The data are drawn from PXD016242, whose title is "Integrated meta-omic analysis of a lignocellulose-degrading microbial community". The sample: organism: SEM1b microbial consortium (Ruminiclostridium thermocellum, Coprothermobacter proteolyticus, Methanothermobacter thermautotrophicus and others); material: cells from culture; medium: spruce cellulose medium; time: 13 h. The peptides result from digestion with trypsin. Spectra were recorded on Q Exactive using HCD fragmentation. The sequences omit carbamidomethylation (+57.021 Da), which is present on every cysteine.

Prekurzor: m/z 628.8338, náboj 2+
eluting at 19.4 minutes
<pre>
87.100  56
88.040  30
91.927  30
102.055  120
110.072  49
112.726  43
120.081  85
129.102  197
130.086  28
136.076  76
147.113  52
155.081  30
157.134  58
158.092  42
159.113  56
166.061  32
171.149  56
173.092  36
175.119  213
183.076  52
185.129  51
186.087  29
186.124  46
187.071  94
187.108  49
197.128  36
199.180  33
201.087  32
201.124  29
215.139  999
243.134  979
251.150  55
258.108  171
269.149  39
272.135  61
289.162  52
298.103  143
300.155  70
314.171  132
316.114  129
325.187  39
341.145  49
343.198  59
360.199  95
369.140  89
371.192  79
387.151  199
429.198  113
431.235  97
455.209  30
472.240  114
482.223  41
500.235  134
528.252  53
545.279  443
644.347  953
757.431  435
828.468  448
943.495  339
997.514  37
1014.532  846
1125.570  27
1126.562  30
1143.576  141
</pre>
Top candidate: IEADAIVNAANR
Chance of being right: 0.99
Next best: none
Molecular formula: C52H89N17O19; Calculated monoisotopic mass: 1255.6521 Da; Backbone bonds with an ion: 11 of 11; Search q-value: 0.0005; Species: Acetivibrio thermocellus; Residues whose order the peaks leave open: none
Fragment annotation:
  215.139 a2
  243.134 b2
  644.347 y6
  1014.532 y10
  828.468 y8
  545.279 y5
  757.431 y7
  943.495 y9
  175.119 y1
  387.151 int. EADA
  258.108 int. ADA
  298.103 int. EAD-H2O
  1143.576 y11
  500.235 b5
  314.171 b3
  316.114 int. EAD
  102.055 imm(E)
  472.240 a5
  429.198 b4
  431.235 y4
  360.199 y3
  187.071 int. AD
  371.192 int. ADAI
  300.155 int. DAI
  272.135 y2-NH3
  157.134 int. AI-CO
  528.252 y5-NH3
  289.162 y2
  183.076 int. EA-H2O
  185.129 int. AI
  158.092 y1-NH3
  482.223 b5-H2O
  997.514 y10-NH3
  173.092 int. EA-CO
  201.087 int. EA
  88.040 imm(D)
  186.087 int. NA
  1125.570 y11-H2O